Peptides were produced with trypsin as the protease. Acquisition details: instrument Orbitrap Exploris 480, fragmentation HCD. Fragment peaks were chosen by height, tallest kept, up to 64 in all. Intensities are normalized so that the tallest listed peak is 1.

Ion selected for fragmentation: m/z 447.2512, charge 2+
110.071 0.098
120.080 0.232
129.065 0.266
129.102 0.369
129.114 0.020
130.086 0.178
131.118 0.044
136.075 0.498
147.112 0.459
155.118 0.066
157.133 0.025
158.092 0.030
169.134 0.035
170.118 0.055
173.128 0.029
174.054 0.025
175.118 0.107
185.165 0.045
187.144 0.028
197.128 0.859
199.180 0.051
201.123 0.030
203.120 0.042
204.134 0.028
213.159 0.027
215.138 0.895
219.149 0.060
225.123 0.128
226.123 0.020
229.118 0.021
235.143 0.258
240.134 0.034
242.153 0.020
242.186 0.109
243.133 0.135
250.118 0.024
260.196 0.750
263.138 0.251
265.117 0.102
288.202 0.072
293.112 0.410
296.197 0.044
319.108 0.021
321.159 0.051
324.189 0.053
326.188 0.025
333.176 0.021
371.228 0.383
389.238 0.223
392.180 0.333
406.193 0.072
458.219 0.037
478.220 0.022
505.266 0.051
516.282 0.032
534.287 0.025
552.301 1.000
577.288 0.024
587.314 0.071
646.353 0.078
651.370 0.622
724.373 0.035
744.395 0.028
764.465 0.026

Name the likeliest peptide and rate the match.
EIVYELK, probability 0.99

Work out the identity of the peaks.
147.112 = y1 | 260.196 = y2 | 389.238 = y3 | 552.301 = y4 | 651.370 = y5 | 326.188 = y5 2+ | 243.133 = b2 | 505.266 = b4 | 129.102 = y1-H2O | 130.086 = y1-NH3 | 242.186 = y2-H2O | 371.228 = y3-H2O | 534.287 = y4-H2O | 225.123 = b2-H2O | 324.189 = b3-H2O | 215.138 = a2 | 185.165 = int IV-CO | 213.159 = int IV | 235.143 = int VY-CO | 263.138 = int VY | 265.117 = int YE-CO | 293.112 = int YE | 392.180 = int VYE | 406.193 = int YEL | 136.075 = Imm-Y

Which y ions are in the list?
y1, y2, y3, y4 and y5.

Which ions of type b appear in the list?
b2 and b4.

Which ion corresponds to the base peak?
At m/z 552.301 the ion is y4, which denotes the last 4 residues (YELK), charge 1+.

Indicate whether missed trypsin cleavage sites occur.
There are none.